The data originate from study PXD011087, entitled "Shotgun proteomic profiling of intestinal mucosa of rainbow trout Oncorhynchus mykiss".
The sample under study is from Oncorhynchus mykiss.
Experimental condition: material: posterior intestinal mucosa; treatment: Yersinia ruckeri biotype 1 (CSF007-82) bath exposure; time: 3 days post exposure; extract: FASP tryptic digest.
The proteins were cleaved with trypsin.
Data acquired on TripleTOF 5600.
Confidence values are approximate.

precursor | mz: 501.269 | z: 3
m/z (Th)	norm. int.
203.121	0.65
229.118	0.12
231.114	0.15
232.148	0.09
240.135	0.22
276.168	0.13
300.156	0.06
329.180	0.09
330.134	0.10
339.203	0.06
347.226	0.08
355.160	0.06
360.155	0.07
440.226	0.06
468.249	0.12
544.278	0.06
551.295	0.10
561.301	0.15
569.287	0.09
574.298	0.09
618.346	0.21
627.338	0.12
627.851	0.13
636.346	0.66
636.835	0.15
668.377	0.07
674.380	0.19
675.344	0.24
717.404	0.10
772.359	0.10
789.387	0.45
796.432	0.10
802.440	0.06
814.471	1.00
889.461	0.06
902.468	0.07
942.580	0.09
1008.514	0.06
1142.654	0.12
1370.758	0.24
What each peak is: 203.121 [a2] | 229.118 [int(VE)] | 231.114 [b2] | 300.156 [int(VEA)] | 329.180 [int(AEK)] | 339.203 [int(PVAA)] | 347.226 [y3] | 360.155 [b3] | 468.249 [int(PVAAE)] | 569.287 [b11-H2O 2+] | 618.346 [y6] | 627.338 [y12-H2O 2+] | 636.346 [y12 2+] | 717.404 [y7] | 814.471 [y8] | 942.580 [y9] | 1008.514 [b10-H2O] | 1142.654 [y11] | 1370.758 [y13]
Sequence: MVEAEKPVAAETVK
Conf.: confident, 99%
Formula: C65H112N16O22S
Cleavages seen: 8 of 13
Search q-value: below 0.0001
From protein: 2',3'-cyclic-nucleotide 3'-phosphodiesterase (LOC110538182, A0A8C7P3Z8)
Organism: Oncorhynchus mykiss
Observed mass: 1500.785 Da
Residues the ladder does not order: A4-E5, A9-E11, T12-K14